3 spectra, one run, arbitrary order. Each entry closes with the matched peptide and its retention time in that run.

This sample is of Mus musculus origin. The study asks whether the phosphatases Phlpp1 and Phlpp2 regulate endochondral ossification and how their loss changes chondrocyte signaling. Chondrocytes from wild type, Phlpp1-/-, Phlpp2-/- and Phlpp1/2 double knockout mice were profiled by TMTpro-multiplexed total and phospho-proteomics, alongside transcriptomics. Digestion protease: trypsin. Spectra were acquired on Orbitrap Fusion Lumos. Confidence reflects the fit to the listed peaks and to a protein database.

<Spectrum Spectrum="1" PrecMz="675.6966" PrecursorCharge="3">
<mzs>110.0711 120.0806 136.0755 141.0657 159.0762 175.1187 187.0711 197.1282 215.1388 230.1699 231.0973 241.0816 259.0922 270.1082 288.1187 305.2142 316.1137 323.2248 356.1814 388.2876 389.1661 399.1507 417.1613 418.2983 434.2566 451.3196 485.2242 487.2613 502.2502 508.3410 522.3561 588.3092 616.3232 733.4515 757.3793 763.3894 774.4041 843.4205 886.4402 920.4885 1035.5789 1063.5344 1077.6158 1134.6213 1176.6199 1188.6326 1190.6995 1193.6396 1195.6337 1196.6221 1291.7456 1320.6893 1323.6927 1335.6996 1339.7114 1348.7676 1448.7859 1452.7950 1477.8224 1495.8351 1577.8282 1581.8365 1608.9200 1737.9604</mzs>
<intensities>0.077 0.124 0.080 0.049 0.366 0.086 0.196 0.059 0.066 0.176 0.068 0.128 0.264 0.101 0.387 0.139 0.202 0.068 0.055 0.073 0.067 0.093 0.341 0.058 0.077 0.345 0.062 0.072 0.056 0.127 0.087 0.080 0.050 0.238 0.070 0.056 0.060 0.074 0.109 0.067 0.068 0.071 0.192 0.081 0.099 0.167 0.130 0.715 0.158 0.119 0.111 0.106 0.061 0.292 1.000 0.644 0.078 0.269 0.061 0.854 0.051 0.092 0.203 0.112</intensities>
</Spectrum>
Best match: TGEEIFGTIGMRPNAK[+304.2071] (99%)
Marked peaks:
451.3196: y1 +K[+304.2071]
522.3561: y2 +A
733.4515: y4 +PN
1077.6158: y7 +GMR
1190.6995: y8 +I
1291.7456: y9 +T
1348.7676: y10 +G
1495.8351: y11 +F
1608.9200: y12 +I
1737.9604: y13 +E
159.0762: b2 +TG
288.1187: b3 +E
417.1613: b4 +E
1477.8224: y11-H2O
141.0657: b2-H2O
270.1082: b3-H2O
399.1507: b4-H2O
389.1661: a4
187.0711: int(GE)
197.1282: int(TI-H2O)
215.1388: int(TI)
231.0973: int(EE-CO)
241.0816: int(EE-H2O)
259.0922: int(EE)
316.1137: int(GEE)
120.0806: imm F
305.2142: tag ion
Recorded at 78.4 min

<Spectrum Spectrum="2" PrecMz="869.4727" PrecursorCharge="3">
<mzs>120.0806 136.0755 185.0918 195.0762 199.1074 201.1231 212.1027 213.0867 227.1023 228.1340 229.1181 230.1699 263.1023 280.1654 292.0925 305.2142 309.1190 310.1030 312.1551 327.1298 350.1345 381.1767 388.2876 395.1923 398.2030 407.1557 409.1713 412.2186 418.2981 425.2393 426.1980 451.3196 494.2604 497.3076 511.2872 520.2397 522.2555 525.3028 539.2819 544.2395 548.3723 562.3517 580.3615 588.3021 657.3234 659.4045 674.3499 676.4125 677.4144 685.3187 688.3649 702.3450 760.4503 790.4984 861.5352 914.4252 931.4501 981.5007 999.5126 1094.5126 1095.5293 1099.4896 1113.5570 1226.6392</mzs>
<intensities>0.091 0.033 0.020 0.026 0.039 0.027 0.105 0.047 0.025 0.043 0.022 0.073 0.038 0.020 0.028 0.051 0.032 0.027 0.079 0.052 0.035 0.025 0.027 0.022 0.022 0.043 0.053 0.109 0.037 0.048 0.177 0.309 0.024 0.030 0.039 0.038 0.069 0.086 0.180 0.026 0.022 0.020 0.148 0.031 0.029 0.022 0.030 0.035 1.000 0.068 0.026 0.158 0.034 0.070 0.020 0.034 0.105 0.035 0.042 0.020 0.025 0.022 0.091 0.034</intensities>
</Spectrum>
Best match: NPDVLYPSLNIGSFDLAIPEK[+304.2071] (99%)
Marked peaks:
451.3196: y1 +K[+304.2071]
580.3615: y2 +E
677.4144: y3 +P
790.4984: y4 +I
861.5352: y5 +A
212.1027: b2 +NP
327.1298: b3 +D
426.1980: b4 +V
539.2819: b5 +L
702.3450: b6 +Y
999.5126: b9 +PSL
1113.5570: b10 +N
1226.6392: b11 +I
562.3517: y2-H2O
659.4045: y3-H2O
195.0762: b2-NH3
309.1190: b3-H2O
310.1030: b3-NH3
409.1713: b4-NH3
522.2555: b5-NH3
685.3187: b6-NH3
981.5007: b9-H2O
398.2030: a4
511.2872: a5
674.3499: a6
185.0918: int(PS)
199.1074: int(PE-CO)
201.1231: int(SL)
213.0867: int(PD)
227.1023: int(PE)
228.1340: int(LN)
229.1181: int(DL)
263.1023: int(FD)
312.1551: int(PDV)
350.1345: int(SFD)
407.1557: int(GSFD)
412.2186: int(PSLN)
425.2393: int(PDVL)
525.3028: int(PSLNI)
588.3021: int(PDVLY)
120.0806: imm F
136.0755: imm Y
305.2142: tag ion
Recorded at 121.6 min

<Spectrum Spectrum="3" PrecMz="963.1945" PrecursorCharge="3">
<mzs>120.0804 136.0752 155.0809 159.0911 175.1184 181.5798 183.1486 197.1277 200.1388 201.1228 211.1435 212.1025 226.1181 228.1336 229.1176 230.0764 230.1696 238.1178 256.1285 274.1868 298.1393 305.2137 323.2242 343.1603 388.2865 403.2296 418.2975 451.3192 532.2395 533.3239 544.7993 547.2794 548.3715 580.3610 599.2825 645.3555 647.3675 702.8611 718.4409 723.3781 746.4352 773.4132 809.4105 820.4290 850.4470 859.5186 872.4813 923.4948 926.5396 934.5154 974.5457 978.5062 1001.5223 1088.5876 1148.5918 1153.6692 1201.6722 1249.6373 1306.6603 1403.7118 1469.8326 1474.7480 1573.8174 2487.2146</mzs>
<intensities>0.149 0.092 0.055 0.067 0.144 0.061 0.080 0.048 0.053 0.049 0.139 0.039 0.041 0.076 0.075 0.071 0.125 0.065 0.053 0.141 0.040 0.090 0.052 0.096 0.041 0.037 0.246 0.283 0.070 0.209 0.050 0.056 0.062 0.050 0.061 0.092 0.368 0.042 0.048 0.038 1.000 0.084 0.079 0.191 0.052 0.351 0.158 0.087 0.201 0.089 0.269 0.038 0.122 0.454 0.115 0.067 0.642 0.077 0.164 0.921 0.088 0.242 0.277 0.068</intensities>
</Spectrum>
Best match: [+304.2071]-IN[+0.9840]NVIDNLIVAPGTFEVQIEEVR (98%)
Marked peaks:
175.1184: y1 +R
274.1868: y2 +V
403.2296: y3 +E
645.3555: y5 +IE
773.4132: y6 +Q
872.4813: y7 +V
1001.5223: y8 +E
1148.5918: y9 +F
1249.6373: y10 +T
1306.6603: y11 +G
1403.7118: y12 +P
1474.7480: y13 +A
1573.8174: y14 +V
418.2975: b1 +[+304.2071]-I
533.3239: b2 +N[+0.9840]
647.3675: b3 +N
746.4352: b4 +V
859.5186: b5 +I
974.5457: b6 +D
1088.5876: b7 +N
1201.6722: b8 +L
718.4409: a4
155.0809: int(PG)
200.1388: int(NL-CO)
201.1228: int(ID-CO)
226.1181: int(APG)
228.1336: int(NL)
229.1176: int(ID)
230.0764: int(N[+0.9840]N)
238.1178: int(PGT-H2O)
256.1285: int(PGT)
343.1603: int(IDN)
532.2395: int(PGTFE)
120.0804: imm F
305.2137: tag ion
Recorded at 127.9 min